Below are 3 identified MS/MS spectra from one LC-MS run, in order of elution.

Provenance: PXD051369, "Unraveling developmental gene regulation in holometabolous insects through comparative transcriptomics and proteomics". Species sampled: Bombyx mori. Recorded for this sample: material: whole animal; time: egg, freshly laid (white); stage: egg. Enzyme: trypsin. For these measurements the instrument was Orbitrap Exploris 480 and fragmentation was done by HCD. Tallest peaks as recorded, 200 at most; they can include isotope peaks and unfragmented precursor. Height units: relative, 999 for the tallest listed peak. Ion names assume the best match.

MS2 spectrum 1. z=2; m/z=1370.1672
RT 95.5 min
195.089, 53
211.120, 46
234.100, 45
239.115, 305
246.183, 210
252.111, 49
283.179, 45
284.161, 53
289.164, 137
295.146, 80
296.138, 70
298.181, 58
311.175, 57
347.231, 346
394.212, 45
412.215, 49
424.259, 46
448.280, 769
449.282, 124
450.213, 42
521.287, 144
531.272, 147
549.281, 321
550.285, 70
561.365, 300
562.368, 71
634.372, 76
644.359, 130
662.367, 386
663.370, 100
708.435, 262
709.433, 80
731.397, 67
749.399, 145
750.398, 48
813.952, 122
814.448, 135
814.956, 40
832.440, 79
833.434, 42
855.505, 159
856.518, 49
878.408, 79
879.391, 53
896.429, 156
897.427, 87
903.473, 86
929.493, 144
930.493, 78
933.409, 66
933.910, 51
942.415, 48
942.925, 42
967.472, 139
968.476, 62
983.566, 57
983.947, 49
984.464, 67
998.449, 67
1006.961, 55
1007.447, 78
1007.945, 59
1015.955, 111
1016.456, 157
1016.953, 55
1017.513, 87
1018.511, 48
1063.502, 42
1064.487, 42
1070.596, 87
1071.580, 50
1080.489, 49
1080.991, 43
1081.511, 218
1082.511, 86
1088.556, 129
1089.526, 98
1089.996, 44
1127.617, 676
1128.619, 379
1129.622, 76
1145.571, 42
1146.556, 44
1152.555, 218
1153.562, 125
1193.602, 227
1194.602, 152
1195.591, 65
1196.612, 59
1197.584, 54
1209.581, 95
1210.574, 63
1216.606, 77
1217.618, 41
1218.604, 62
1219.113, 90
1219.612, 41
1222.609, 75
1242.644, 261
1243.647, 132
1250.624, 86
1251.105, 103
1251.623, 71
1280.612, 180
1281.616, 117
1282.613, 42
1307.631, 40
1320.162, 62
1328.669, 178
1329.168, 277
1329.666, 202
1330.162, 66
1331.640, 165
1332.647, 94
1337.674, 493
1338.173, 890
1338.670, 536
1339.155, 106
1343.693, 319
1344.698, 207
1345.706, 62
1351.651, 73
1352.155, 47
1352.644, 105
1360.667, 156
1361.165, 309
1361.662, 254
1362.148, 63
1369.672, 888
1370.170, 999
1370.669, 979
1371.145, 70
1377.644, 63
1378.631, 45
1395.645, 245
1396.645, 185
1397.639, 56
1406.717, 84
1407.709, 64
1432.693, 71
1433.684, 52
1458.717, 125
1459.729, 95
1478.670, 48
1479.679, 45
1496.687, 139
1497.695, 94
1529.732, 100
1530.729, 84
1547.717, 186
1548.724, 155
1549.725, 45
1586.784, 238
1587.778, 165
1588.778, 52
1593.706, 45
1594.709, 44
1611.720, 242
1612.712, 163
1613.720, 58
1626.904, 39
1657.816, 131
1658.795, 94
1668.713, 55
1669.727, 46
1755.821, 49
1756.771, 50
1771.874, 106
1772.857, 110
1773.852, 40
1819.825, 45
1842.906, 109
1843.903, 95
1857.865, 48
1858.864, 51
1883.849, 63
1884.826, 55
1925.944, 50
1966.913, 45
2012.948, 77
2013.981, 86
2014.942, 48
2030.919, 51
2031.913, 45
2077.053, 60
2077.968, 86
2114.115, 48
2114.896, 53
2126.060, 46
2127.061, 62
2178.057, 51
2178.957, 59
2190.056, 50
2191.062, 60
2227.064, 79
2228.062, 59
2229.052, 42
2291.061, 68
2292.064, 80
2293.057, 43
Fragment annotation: 246.183 -> y2; 347.231 -> y3; 448.280 -> y4; 561.365 -> y5; 708.435 -> y6; 855.505 -> y7; 983.566 -> y8; 1070.596 -> y9; 1127.617 -> y10; 1242.644 -> y11; 1343.693 -> y12; 1458.717 -> y13; 1586.784 -> y15; 1657.816 -> y16; 1771.874 -> y17; 1842.906 -> y18; 2190.056 -> y21; 1250.624 -> y25^2+; 239.115 -> b2; 296.138 -> b3; 450.213 -> b5; 549.281 -> b6; 662.367 -> b7; 749.399 -> b8; 896.429 -> b9; 967.472 -> b10; 1081.511 -> b11; 1152.555 -> b12; 1209.581 -> b13; 1280.612 -> b14; 1395.645 -> b15; 1496.687 -> b16; 1611.720 -> b17; 1883.849 -> b20; 942.415 -> b20^2+; 2030.919 -> b21; 1015.955 -> b21^2+; 2291.061 -> b23; 1925.944 -> y19-CH4SO; 2126.060 -> y21-CH4SO; 531.272 -> b6-H2O; 644.359 -> b7-H2O; 832.440 -> b9-CH4SO; 903.473 -> b10-CH4SO; 1017.513 -> b11-CH4SO; 1063.502 -> b11-H2O; 1064.487 -> b11-NH3; 1088.556 -> b12-CH4SO; 1145.571 -> b13-CH4SO; 1331.640 -> b15-CH4SO; 1377.644 -> b15-H2O; 1432.693 -> b16-CH4SO; 1478.670 -> b16-H2O; 1547.717 -> b17-CH4SO; 1593.706 -> b17-H2O; 1819.825 -> b20-CH4SO; 933.409 -> b20-H2O^2+; 1966.913 -> b21-CH4SO; 1007.447 -> b21-NH3^2+; 1080.489 -> b22-H2O^2+; 2227.064 -> b23-CH4SO; 211.120 -> a2; 521.287 -> a6; 634.372 -> a7; 1337.674 -> prec-CH4SO^2+; 1360.667 -> prec-H2O^2+; 1361.165 -> prec-NH3^2+; 1369.672 -> prec^2+; 295.146 -> int(FF); 311.175 -> int(GPGV); 449.282 -> y4 iso1; 550.285 -> b6 iso1; 562.368 -> y5 iso1; 663.370 -> b7 iso1; 709.433 -> y6 iso1; 750.398 -> b8 iso1; 897.427 -> b9 iso1; 933.910 -> b20-H2O^2+ iso1; 942.925 -> b20^2+ iso1; 968.476 -> b10 iso1; 1007.945 -> b21-NH3^2+ iso1; 1016.456 -> b21^2+ iso1; 1016.953 -> b21^2+ iso2; 1018.511 -> b11-CH4SO iso1; 1080.991 -> b22-H2O^2+ iso1; 1082.511 -> b11 iso1; 1128.619 -> y10 iso1; 1129.622 -> y10 iso2; 1153.562 -> b12 iso1; 1243.647 -> y11 iso1; 1281.616 -> b14 iso1; 1282.613 -> b14 iso2; 1332.647 -> b15-CH4SO iso1; 1338.173 -> prec-CH4SO^2+ iso1; 1338.670 -> prec-CH4SO^2+ iso2; 1344.698 -> y12 iso1; 1345.706 -> y12 iso2; 1361.662 -> prec-NH3^2+ iso1; 1370.170 -> prec^2+ iso1; 1370.669 -> prec^2+ iso2; 1396.645 -> b15 iso1; 1397.639 -> b15 iso2; 1433.684 -> b16-CH4SO iso1; 1459.729 -> y13 iso1; 1479.679 -> b16-H2O iso1; 1497.695 -> b16 iso1; 1548.724 -> b17-CH4SO iso1; 1549.725 -> b17-CH4SO iso2; 1587.778 -> y15 iso1; 1588.778 -> y15 iso2; 1594.709 -> b17-H2O iso1; 1612.712 -> b17 iso1; 1613.720 -> b17 iso2; 1843.903 -> y18 iso1; 2031.913 -> b21 iso1; 2127.061 -> y21-CH4SO iso1; 2191.062 -> y21 iso1; 2228.062 -> b23-CH4SO iso1; 2229.052 -> b23-CH4SO iso2; 2292.064 -> b23 iso1; 2293.057 -> b23 iso2
Peptide call: HTGPGVLSM[Oxidation]ANAGADTN[Deamidated]GSQFFITTVK isolated at M+1 [0.90]
Elemental formula: C118H184N32O41S; Monoisotopic mass: 2737.3017 Da; Explained intensity: 77%; Protein's organism: Bombyx mori

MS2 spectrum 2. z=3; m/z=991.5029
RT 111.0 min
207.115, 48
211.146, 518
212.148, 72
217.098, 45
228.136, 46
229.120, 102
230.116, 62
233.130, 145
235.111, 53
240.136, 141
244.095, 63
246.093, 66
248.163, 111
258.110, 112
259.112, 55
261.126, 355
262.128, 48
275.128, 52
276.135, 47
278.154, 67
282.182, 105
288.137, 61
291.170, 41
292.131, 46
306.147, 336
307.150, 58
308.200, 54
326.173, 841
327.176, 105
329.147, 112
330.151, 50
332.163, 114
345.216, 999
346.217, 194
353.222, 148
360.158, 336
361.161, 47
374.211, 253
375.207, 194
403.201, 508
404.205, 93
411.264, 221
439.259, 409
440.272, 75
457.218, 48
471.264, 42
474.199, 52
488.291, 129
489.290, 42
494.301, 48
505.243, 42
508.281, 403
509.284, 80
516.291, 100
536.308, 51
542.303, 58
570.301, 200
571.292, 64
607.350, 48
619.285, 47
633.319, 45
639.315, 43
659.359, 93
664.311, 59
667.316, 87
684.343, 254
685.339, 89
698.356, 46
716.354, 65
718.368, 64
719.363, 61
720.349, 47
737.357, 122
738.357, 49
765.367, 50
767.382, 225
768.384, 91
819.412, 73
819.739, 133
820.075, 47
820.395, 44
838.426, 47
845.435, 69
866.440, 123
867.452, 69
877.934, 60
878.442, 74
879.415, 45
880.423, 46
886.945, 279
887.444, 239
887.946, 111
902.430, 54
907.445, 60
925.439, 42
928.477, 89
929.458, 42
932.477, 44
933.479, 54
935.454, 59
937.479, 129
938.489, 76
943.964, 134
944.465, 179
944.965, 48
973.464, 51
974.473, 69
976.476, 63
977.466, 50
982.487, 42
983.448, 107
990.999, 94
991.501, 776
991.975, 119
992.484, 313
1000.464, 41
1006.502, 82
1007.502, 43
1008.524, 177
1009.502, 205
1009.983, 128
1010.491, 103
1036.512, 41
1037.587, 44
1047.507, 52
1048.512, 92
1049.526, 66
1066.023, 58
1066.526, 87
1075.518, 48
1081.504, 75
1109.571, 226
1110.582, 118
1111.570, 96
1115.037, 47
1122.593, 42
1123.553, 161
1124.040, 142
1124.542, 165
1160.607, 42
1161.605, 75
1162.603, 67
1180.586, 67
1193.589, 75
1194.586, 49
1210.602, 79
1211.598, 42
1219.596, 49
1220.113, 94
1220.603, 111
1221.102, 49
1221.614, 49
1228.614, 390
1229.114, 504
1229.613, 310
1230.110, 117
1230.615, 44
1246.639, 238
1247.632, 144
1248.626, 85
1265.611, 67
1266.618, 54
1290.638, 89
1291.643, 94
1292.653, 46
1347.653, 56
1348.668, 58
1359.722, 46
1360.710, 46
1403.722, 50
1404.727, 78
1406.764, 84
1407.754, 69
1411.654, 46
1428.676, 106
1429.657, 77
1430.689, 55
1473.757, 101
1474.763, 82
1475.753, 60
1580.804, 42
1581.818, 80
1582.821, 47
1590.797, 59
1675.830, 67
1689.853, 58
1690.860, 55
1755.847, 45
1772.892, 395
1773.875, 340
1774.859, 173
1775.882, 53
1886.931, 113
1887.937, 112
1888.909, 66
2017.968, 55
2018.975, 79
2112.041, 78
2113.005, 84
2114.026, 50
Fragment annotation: 248.163 -> y2; 345.216 -> y3; 508.281 -> y4; 607.350 -> y5; 767.382 -> y6; 866.440 -> y7; 937.479 -> y8; 1008.524 -> y9; 1109.571 -> y10; 1246.639 -> y11; 1359.722 -> y12; 1473.757 -> y13; 1675.830 -> y15; 838.426 -> y15^2+; 1772.892 -> y16; 886.945 -> y16^2+; 1886.931 -> y17; 943.964 -> y17^2+; 2017.968 -> y18; 1066.023 -> y19^2+; 1123.553 -> y20^2+; 1228.614 -> y22^2+; 306.147 -> b3; 403.201 -> b4; 516.291 -> b5; 982.487 -> b18^2+; 1755.847 -> y16-NH3; 877.934 -> y16-H2O^2+; 878.442 -> y16-NH3^2+; 935.454 -> y17-NH3^2+; 1000.464 -> y18-H2O^2+; 2113.005 -> y19-H2O; 1115.037 -> y20-NH3^2+; 1219.596 -> y22-H2O^2+; 1220.113 -> y22-NH3^2+; 288.137 -> b3-H2O; 1009.502 -> b19-NH3^2+; 278.154 -> a3; 375.207 -> a4; 488.291 -> a5; 308.200 -> int(PIP); 326.173 -> int(PID); 332.163 -> int(AYP); 374.211 -> int(YPI); 439.259 -> int(IPID); 471.264 -> int(YPIP); 570.301 -> int(PIDIM); 664.311 -> int(PSDNLH); 684.343 -> int(PIDIMN); 307.150 -> b3 iso1; 327.176 -> int(PID) iso1; 346.217 -> y3 iso1; 404.205 -> b4 iso1; 489.290 -> a5 iso1; 509.284 -> y4 iso1; 768.384 -> y6 iso1; 887.444 -> y16^2+ iso1; 887.946 -> y16^2+ iso2; 938.489 -> y8 iso1; 944.465 -> y17^2+ iso1; 944.965 -> y17^2+ iso2; 1066.526 -> y19^2+ iso1; 1110.582 -> y10 iso1; 1229.114 -> y22^2+ iso1; 1229.613 -> y22^2+ iso2; 1230.110 -> y22^2+ iso3; 1247.632 -> y11 iso1; 1248.626 -> y11 iso2; 1474.763 -> y13 iso1; 1887.937 -> y17 iso1; 2018.975 -> y18 iso1; 2114.026 -> y19-H2O iso1
Peptide call: AAYPIPIDIMNPSDNLHTAAVC[Carbamidomethyl]VYPTK isolated at M+1 [0.99]
Elemental formula: C133H207N33O40S2; Monoisotopic mass: 2970.4620 Da; Explained intensity: 52%; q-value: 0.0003; Protein's organism: Bombyx mori

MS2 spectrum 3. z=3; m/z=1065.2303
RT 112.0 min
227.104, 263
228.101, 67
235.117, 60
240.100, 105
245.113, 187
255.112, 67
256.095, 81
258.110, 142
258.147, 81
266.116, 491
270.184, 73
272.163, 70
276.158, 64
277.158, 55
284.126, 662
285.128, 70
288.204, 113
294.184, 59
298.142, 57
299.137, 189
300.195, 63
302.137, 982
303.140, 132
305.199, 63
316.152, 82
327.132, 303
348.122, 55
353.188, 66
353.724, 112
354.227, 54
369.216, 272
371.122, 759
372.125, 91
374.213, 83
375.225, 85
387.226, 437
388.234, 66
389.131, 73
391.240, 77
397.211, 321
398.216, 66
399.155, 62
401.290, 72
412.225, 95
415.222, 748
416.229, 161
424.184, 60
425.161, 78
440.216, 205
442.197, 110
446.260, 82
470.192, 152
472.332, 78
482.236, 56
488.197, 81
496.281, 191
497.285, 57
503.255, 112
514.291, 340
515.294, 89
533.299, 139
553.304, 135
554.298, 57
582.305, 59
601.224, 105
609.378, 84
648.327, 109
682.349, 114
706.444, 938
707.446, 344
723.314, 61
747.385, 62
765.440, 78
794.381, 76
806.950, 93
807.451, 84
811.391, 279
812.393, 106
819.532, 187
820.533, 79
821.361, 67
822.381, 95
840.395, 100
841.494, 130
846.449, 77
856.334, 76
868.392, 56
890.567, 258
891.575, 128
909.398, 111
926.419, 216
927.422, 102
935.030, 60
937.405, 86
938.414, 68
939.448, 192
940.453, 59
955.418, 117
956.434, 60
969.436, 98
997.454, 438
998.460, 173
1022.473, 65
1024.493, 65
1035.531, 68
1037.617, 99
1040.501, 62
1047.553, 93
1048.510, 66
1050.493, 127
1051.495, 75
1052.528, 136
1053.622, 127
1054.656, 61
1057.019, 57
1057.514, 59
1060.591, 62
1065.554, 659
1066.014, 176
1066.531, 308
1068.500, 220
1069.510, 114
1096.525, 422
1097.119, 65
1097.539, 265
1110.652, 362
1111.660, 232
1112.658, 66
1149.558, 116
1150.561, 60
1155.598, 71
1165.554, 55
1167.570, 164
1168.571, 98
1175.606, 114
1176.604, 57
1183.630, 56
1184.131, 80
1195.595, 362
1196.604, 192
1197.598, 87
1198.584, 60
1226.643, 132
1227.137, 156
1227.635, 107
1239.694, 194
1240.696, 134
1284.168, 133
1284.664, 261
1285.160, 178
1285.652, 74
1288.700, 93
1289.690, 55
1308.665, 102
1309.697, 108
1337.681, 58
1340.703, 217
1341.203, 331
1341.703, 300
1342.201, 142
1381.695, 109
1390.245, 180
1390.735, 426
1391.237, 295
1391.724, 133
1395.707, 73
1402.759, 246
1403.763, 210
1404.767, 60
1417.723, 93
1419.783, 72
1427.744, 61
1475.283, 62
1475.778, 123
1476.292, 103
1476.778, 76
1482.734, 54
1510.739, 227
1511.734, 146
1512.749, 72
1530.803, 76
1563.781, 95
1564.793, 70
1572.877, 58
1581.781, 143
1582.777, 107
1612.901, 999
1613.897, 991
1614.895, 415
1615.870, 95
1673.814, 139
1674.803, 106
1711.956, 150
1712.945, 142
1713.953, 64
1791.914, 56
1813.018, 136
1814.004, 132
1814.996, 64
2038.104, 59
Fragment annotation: 288.204 -> y2; 401.290 -> y3; 472.332 -> y4; 609.378 -> y5; 305.199 -> y5^2+; 706.444 -> y6; 353.724 -> y6^2+; 819.532 -> y7; 890.567 -> y8; 1053.622 -> y9; 1110.652 -> y10; 1239.694 -> y11; 1402.759 -> y12; 1612.901 -> y14; 806.950 -> y14^2+; 1711.956 -> y15; 1813.018 -> y16; 1097.119 -> y20^2+; 1226.643 -> y23^2+; 1284.168 -> y24^2+; 1340.703 -> y25^2+; 1390.245 -> y26^2+; 1475.283 -> y28^2+; 245.113 -> b2; 302.137 -> b3; 415.222 -> b4; 514.291 -> b5; 1381.695 -> b14; 1482.734 -> b15; 1581.781 -> b16; 1791.914 -> b18; 227.104 -> b2-H2O; 284.126 -> b3-H2O; 397.211 -> b4-H2O; 496.281 -> b5-H2O; 1040.501 -> b11-H2O; 1563.781 -> b16-H2O; 387.226 -> a4; 270.184 -> int(GIV); 272.163 -> int(TGI); 277.158 -> int(IY); 298.142 -> int(LDS-H2O); 316.152 -> int(LDS); 374.213 -> int(PIY); 503.255 -> int(PIYE); 285.128 -> b3-H2O iso1; 303.140 -> b3 iso1; 354.227 -> y6^2+ iso1; 398.216 -> b4-H2O iso1; 416.229 -> b4 iso1; 497.285 -> b5-H2O iso1; 515.294 -> b5 iso1; 707.446 -> y6 iso1; 807.451 -> y14^2+ iso1; 820.533 -> y7 iso1; 891.575 -> y8 iso1; 1111.660 -> y10 iso1; 1112.658 -> y10 iso2; 1227.137 -> y23^2+ iso1; 1227.635 -> y23^2+ iso2; 1240.696 -> y11 iso1; 1284.664 -> y24^2+ iso1; 1285.160 -> y24^2+ iso2; 1285.652 -> y24^2+ iso3; 1341.203 -> y25^2+ iso1; 1341.703 -> y25^2+ iso2; 1342.201 -> y25^2+ iso3; 1390.735 -> y26^2+ iso1; 1391.237 -> y26^2+ iso2; 1403.763 -> y12 iso1; 1404.767 -> y12 iso2; 1475.778 -> y28^2+ iso1; 1564.793 -> b16-H2O iso1; 1582.777 -> b16 iso1; 1613.897 -> y14 iso1; 1614.895 -> y14 iso2; 1712.945 -> y15 iso1; 1713.953 -> y15 iso2
Peptide call: [Acetyl]-TTGIVLDSGDGVSHTVPIYEGYALPHAILR [0.85]
Elemental formula: C144H225N37O45; Monoisotopic mass: 3192.6455 Da; Precursor mass error: +7.4 ppm; Explained intensity: 52%; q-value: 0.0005